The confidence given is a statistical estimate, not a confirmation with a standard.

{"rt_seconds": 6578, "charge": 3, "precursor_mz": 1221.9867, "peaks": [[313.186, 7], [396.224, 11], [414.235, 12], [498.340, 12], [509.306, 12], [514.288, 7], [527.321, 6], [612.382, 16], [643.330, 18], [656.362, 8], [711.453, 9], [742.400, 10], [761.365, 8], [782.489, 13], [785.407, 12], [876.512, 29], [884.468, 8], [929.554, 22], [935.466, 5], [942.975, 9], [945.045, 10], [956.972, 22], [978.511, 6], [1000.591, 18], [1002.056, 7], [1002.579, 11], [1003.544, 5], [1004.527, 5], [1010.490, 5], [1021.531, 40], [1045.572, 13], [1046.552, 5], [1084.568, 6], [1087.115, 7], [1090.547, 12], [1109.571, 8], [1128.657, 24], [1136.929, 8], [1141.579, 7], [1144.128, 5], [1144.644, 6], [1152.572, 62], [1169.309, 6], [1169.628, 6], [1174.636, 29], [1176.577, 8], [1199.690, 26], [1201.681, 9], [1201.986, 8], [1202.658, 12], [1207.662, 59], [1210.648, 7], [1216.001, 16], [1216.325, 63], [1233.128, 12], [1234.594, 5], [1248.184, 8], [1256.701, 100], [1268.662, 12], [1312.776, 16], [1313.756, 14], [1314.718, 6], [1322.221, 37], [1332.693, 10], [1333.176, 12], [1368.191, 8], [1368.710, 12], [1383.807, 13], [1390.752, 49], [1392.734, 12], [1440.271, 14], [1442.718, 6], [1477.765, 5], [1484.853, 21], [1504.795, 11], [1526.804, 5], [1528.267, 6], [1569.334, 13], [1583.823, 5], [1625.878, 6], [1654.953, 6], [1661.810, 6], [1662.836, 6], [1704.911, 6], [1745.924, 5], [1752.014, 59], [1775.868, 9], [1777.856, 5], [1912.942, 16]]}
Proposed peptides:
1) (+43.01)-VIGTLEEVHMPQNGINHPGITALAQAFAVNPLLR (firm, 99%)
Mods: carbamylation on the N-terminus; Chemical formula: C163H263N47O47S; Monoisotopic mass: 3662.9355 Da; Bond coverage: 26 of 33; From protein: Ran GTPase-activating protein 1 (RANGAP1, P46060); Residues: 206-239
Peak labels:
y4	498.340
y5	612.382
y6	711.453
y7	782.489
y8	929.554
y9	1000.591
y10	1128.657
y11	1199.690
y12	1312.776
y13	1383.807
y14	1484.853
y16	1654.953
y17	1752.014
y17^2+	876.512
y18^2+	945.045
y19^2+	1002.056
y21^2+	1087.115
y22^2+	1144.128
y24^2+	1256.701
y25^2+	1322.221
y26^2+	1390.752
y27^2+	1440.271
y28^2+	1504.795
y29^2+	1569.334
y30^2+	1625.878
y32^2+	1704.911
y32^3+	1136.929
b3	313.186
b4	414.235
b5	527.321
b6	656.362
b7	785.407
b8	884.468
b9	1021.531
b10	1152.572
b15	1661.810
b16	1775.868
b17	1912.942
b17^2+	956.972
b20^2+	1090.547
b22^2+	1176.577
b23^2+	1233.128
b24^2+	1268.662
b25^2+	1332.693
b26^2+	1368.191
b29^2+	1526.804
b30^2+	1583.823
y24-NH3^2+	1248.184
b4-H2O	396.224
b5-H2O	509.306
p-H2O^3+	1216.001
p-NH3^3+	1216.325

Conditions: Material from Homo sapiens was analysed. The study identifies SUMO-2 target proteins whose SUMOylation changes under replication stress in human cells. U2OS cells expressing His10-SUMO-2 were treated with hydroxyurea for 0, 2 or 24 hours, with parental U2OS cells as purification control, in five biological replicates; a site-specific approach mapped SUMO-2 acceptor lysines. The sample: strain: U2OS; treatment: untreated; time: 0 h; extract: His10-SUMO-2 conjugate purification (denaturing). The proteins underwent trypsin digestion. Peptide fragmentation: HCD.